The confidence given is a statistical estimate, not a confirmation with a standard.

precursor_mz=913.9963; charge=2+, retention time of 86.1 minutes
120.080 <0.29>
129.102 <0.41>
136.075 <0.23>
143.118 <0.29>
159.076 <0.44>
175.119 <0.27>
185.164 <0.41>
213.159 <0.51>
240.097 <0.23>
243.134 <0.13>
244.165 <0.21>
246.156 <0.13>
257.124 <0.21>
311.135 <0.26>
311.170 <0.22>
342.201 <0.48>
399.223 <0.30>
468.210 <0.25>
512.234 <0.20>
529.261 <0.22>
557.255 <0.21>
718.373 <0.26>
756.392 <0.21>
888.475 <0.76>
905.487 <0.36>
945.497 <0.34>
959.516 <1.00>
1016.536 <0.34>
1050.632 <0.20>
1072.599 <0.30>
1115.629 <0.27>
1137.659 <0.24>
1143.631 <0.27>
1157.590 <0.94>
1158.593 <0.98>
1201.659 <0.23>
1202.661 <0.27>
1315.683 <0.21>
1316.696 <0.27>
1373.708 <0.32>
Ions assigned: none made
Assignment: no reliable match

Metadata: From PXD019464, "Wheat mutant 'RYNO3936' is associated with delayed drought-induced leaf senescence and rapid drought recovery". The biological source of the sample is Triticum aestivum. Sample conditions: material: leaf. Enzymatic digestion was performed using trypsin. Which instrument? Orbitrap Fusion.